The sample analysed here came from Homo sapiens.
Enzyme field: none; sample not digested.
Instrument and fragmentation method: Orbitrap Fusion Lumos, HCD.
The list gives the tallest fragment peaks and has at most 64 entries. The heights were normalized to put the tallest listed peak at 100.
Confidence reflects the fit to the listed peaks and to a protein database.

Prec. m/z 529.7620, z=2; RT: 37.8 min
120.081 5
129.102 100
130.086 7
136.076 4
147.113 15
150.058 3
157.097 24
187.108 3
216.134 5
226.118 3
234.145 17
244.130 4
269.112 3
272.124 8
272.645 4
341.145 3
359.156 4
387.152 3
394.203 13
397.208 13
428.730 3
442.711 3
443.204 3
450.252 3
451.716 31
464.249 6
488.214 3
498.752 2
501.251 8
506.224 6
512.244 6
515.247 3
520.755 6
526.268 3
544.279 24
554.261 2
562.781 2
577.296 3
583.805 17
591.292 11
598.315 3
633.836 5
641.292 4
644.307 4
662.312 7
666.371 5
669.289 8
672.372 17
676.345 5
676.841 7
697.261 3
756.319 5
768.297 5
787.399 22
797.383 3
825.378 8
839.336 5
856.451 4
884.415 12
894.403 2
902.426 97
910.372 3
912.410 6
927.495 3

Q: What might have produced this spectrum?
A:
#1 GVDDKFYSK	firm, 99%

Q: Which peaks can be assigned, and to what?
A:
  147.113 y1
  234.145 y2
  397.208 y3
  544.279 y4
  272.645 y4 2+
  672.372 y5
  787.399 y6
  394.203 y6 2+
  902.426 y7
  451.716 y7 2+
  501.251 y8 2+
  157.097 b2
  272.124 b3
  387.152 b4
  515.247 b5
  662.312 b6
  825.378 b7
  912.410 b8
  130.086 y1-NH3
  216.134 y2-H2O
  526.268 y4-H2O
  884.415 y7-H2O
  442.711 y7-H2O 2+
  443.204 y7-NH3 2+
  644.307 b6-H2O
  894.403 b8-H2O
  129.102 a2
  244.130 a3
  359.156 a4
  797.383 a7
  520.755 parent-H2O 2+
  506.224 internal DDKF
  554.261 internal DKFY
  120.081 imm(F)
  136.076 imm(Y)

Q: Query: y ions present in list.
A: y1, y2, y3, y4, y5, y6, y7 and y8.